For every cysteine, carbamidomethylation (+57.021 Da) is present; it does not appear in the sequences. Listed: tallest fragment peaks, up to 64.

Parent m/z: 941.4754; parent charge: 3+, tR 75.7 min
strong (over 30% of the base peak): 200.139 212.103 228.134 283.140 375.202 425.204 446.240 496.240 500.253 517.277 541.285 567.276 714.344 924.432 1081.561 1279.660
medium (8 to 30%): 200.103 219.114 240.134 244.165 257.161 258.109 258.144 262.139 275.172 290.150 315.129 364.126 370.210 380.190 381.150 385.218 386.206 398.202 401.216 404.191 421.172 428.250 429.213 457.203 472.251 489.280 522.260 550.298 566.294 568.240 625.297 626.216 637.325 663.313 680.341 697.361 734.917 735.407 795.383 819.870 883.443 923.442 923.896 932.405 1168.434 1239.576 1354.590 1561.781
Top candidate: AQDAAPAPASAAPAAPNAPTPTAQQQPSPK (0.90)
PTMs: none
Formula: C121H192N36O42
Matched intensity: 16%
Bond coverage: 9 of 29
Order not shown by the fragments: A1-Q2, P6-A7, P8-A15, P16-A18, P19-T20, P21-Q26, P27-S28, P29-K30
Assigned peaks: b2 at 200.103; y2 at 244.165; b3 at 315.129; y7-17^2 at 398.202; y4 at 428.250; b5 at 457.203; y10^2 at 541.285; b7 at 625.297; y10 at 1081.561; y12 at 1279.660; y15 at 1561.781

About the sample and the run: The study covers Caenorhabditis elegans and Homo sapiens. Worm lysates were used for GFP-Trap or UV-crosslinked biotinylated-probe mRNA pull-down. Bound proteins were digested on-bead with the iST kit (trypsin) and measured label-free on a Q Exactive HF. Digestion enzyme: trypsin. Recorded with HCD fragmentation (instrument: Q Exactive HF).